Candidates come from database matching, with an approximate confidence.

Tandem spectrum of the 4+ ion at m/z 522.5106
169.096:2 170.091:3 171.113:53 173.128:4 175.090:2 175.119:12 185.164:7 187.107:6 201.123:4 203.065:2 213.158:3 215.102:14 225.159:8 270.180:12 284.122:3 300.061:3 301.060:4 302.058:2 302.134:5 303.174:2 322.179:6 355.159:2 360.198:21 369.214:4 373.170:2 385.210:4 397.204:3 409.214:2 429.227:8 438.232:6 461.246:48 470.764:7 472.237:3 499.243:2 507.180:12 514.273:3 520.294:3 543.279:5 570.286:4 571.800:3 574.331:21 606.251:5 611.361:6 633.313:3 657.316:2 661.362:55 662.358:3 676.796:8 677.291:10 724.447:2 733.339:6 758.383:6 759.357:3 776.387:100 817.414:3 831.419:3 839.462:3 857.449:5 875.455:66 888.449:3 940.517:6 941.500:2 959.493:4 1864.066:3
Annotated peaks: 175.119 -> y1 +R, 611.361 -> y5, 724.447 -> y6 +I, 839.462 -> y7 +D, 940.517 -> y8 +T, 470.764 -> y8^2, 520.294 -> y9^2 +V, 571.800 -> y10^2 +C, 499.243 -> b5, 570.286 -> b6 +A, 657.316 -> b7 +S
Possible sequences:
* KPTDGASSSNCVTDISHLVR 90%
Modified residues: none
Calculated monoisotopic mass: 2086.0113 Da
Mass error: +0.9 ppm
Matched intensity: 8%
Bonds covered: 10 of 19
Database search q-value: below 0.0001
Protein match: Nuclear autoantigenic sperm protein (NASP, P49321)
Position in protein: 698-717
Species: Homo sapiens
Precursor neutral mass: 2086.013 Da
Apparently also in the isolation window: GIVDSITGQR [z=2] - 171.113 -> b2, 270.180 -> b3, 303.174 -> y2, 360.198 -> y3, 461.246 -> y4, 472.237 -> b5, 574.331 -> y5, 661.362 -> y6, 776.387 -> y7, 875.455 -> y8

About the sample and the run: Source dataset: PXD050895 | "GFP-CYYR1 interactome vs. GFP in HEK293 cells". Species sampled: Homo sapiens. The study asks which proteins interact with the previously uncharacterised protein CYYR1. HEK293 cells were transfected with GFP-CYYR1 or GFP alone, and lysates were purified on GFP-Trap resin and compared by label-free quantitative proteomics, with five biological replicates per condition. GFP-Trap pull-down from transfected HEK293 lysates, on-bead trypsin/LysC digestion, C18 StageTip desalting; nanoLC (50 cm C18, 91 min gradient) on Q Exactive HF-X, data-dependent top-20 HCD, label-free quantification. Sample details: strain: HEK293; material: cell lysate; extract: GFP-Trap affinity pull-down. The proteins were cleaved with trypsin. Run on Q Exactive HF-X, fragmented with HCD.